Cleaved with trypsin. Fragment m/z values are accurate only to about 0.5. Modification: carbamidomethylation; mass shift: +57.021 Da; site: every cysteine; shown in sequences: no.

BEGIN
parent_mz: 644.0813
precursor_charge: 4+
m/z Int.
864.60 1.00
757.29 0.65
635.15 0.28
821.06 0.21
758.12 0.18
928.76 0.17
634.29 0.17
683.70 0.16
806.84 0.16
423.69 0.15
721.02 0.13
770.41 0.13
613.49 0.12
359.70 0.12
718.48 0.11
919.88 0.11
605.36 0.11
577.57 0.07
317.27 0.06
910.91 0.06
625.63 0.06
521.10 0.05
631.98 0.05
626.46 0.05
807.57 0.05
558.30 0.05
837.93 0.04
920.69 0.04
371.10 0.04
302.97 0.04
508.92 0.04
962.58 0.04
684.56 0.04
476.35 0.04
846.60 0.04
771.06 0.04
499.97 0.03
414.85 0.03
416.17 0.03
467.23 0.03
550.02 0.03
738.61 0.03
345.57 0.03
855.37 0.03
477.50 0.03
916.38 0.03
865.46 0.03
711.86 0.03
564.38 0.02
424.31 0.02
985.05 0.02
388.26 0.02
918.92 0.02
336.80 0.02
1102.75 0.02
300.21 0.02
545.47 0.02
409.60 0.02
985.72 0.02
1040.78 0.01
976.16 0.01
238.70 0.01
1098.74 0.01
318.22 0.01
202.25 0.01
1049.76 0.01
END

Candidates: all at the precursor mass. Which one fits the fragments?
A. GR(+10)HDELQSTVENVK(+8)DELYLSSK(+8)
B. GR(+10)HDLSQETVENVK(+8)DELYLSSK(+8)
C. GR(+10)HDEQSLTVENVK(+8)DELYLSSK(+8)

GR(+10)HDELQSTVENVK(+8)DELYLSSK(+8), candidate A. Matched fragment ions of the b and y series: 25 for A, 21 for B and 23 for C.

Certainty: near certain, 99%
Assignments: 359.70 -> b6^2+ or y6^2+ | 423.69 -> b7^2+ | 476.35 -> b4 | 605.36 -> y5 or b5 | 613.49 -> y16-18^3+ or b16-18^3+ | 631.98 -> b11^2+ | 718.48 -> y6 or b6 | 721.02 -> y12^2+ | 770.41 -> y13^2+ | 806.84 -> b14^2+ | 821.06 -> y14^2+ | 846.60 -> b7 | 864.60 -> y15^2+ | 928.76 -> y16^2+ or b16^2+ | 962.58 -> y8